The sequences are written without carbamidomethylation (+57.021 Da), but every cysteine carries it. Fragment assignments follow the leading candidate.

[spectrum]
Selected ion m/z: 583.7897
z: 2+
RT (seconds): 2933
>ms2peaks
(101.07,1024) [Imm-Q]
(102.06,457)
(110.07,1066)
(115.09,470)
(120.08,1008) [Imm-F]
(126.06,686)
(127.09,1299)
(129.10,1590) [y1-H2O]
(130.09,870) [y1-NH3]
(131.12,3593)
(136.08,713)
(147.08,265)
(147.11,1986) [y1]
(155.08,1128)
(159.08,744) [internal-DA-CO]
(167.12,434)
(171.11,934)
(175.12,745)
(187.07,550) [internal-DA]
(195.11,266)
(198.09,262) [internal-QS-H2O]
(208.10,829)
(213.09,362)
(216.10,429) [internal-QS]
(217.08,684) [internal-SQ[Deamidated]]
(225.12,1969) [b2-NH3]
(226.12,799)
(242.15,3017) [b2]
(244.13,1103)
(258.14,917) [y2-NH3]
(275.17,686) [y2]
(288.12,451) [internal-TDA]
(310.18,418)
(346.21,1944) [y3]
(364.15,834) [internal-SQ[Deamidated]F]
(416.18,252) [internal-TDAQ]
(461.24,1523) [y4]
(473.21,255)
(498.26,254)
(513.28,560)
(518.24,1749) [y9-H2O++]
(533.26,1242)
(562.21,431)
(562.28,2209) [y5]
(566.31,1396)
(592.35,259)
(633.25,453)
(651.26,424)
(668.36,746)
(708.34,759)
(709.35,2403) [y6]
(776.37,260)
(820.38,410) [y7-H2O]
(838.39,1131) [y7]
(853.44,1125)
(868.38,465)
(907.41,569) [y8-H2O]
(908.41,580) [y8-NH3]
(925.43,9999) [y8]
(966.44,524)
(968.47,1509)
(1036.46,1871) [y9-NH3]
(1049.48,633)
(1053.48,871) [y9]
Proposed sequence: IQSQ[Deamidated]FTDAQK
ID confidence: 0.99
Elemental formula: C50H79N13O19; Matched intensity: 61%; Taxon: Homo sapiens; Measured neutral mass: 1165.565 Da; Order taken from the database: none

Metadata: In terms of species, the sample is from Homo sapiens. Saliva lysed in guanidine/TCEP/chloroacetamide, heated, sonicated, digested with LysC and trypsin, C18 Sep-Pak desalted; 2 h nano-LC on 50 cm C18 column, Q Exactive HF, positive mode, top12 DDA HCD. The sample: material: stimulated saliva; extract: LysC and trypsin digest; method: nano-LC C18 reversed phase, Q Exactive HF, top12 DDA HCD. Protein cleavage by trypsin. The method of fragmentation was HCD.